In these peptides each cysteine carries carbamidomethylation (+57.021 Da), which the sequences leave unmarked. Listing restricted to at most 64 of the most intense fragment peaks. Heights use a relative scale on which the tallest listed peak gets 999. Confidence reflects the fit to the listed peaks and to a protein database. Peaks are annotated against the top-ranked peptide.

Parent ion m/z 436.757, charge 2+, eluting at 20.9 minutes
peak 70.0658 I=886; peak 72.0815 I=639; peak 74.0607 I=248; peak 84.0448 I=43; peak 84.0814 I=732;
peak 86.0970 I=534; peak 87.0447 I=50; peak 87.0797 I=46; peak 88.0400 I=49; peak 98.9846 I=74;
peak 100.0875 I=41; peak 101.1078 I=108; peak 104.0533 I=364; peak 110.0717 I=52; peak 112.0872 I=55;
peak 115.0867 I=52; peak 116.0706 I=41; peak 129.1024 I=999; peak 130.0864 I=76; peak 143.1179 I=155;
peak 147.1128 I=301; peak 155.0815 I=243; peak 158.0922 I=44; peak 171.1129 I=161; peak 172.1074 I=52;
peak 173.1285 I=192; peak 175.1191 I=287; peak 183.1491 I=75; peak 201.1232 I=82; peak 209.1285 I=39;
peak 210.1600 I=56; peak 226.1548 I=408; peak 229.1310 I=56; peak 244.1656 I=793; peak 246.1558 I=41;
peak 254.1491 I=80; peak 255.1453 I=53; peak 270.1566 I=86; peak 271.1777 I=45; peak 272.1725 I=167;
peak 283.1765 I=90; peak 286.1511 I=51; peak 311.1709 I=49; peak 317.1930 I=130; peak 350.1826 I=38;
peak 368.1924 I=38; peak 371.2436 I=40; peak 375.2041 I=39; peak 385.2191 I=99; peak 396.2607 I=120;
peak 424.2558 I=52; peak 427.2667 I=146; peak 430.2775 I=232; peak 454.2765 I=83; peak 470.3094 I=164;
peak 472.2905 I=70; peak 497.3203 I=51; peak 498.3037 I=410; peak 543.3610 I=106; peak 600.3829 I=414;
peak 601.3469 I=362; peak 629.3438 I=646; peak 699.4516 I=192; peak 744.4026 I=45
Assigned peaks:
147.1128,y1
244.1656,y2
375.2041,y3
385.2191,b3
498.3037,b4
629.3438,b5
129.1024,y1-H2O
130.0864,y1-NH3
226.1548,y2-H2O
368.1924,b3-NH3
470.3094,a4
601.3469,a5
70.0658,Imm-P
72.0815,Imm-V
74.0607,Imm-T
84.0814,Imm-K-NH3
86.0970,Imm-L/I
101.1078,Imm-K
104.0533,Imm-M
112.0872,Imm-R-NH3
ID: (fo)-RVTIMPK - 80% / RVT(fo)IMPK - 10%
These differ only in where the modification sits.

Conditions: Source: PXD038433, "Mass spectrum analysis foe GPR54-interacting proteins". Derived from Mus musculus. Recorded for this sample: strain: RAW264.7; material: macrophage cell line whole-cell lysate; time: 20 minutes; extract: anti-Gpr54 immunoprecipitation, on-bead tryptic digest. Protein digestion was performed with trypsin. Mass spectrometer: Q Exactive. Fragmentation method: HCD.